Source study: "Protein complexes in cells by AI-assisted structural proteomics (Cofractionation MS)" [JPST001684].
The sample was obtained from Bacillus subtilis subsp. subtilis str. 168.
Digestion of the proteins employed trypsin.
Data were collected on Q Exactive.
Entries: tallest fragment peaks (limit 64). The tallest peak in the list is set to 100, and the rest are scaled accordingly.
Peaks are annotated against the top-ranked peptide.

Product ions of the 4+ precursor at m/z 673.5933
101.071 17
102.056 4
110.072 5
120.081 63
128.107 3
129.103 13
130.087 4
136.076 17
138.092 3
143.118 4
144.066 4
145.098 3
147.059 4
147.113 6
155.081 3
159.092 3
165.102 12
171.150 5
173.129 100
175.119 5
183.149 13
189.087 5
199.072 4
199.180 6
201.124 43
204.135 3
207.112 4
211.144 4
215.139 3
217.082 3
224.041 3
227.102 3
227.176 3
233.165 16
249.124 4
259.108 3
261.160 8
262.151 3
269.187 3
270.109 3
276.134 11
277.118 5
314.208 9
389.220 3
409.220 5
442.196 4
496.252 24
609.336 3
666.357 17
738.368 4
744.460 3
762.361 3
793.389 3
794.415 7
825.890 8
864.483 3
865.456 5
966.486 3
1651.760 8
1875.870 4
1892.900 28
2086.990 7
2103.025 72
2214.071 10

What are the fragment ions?
175.119 y1 +R | 262.151 y2 +S | 409.220 y3 +F | 496.252 y4 +S | 609.336 y5 +L | 666.357 y6 +G | 794.415 y7 +Q | 865.456 y8 +A | 1892.900 y16 | 2103.025 y18 +PL | 793.389 y20^3 +FQ | 201.124 b2 +SL | 314.208 b3 +L | 1875.870 y16-17 | 2214.071 y19-17 | 173.129 a2 | 183.149 internal PL-28 | 199.180 internal LL-28 | 211.144 internal PL | 227.102 internal PE | 227.176 internal LL | 233.165 internal LF-28 | 261.160 internal LF | 276.134 internal FQ | 389.220 internal LFQ | 101.071 imm Q | 102.056 imm E | 110.072 imm H | 120.081 imm F | 136.076 imm Y

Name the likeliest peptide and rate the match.
SLLFQPLPERDHYETAQGLSFSR (0.99)

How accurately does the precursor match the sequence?
theoretical_mz=673.5936; error=-0.4 ppm.

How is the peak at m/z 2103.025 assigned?
At m/z 2103.025: y18, corresponding to the last 18 residues (PLPERDHYETAQGLSFSR), charge 1+.

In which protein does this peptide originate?
Uncharacterized protein YceG (yceG, O34809), residues 20 to 42.